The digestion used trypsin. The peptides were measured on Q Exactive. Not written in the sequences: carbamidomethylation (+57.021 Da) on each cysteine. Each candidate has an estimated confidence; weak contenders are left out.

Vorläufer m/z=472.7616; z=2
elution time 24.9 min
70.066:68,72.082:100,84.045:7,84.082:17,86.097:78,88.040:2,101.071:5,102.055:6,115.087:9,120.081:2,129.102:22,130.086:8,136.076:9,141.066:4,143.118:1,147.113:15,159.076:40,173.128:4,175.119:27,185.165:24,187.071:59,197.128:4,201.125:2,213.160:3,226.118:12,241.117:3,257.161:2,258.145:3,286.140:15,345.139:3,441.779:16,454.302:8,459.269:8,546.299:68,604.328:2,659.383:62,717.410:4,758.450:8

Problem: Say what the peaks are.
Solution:
  175.12 y1
  459.27 y4
  546.30 y5
  659.38 y6
  758.45 y7
  187.07 b2
  286.14 b3
  257.16 y2-NH3
  88.04 a1
  159.08 a2
  258.15 a3
  173.13 int IS-CO
  185.17 int VI-CO
  201.13 int IS
  213.16 int VI
  72.08 immonium V
  86.10 immonium L/I

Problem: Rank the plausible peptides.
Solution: DAVISANVR
Match confidence: secure

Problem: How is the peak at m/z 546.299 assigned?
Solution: m/z 546.299 represents y5, namely the last 5 residues (SANVR), charge 1+.

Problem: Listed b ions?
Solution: b2 and b3.

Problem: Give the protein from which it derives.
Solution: Flagellar attachment zone protein 1 conserved domain-containing protein (LMXM_26_1960, E9AYH6), residues 414 to 422.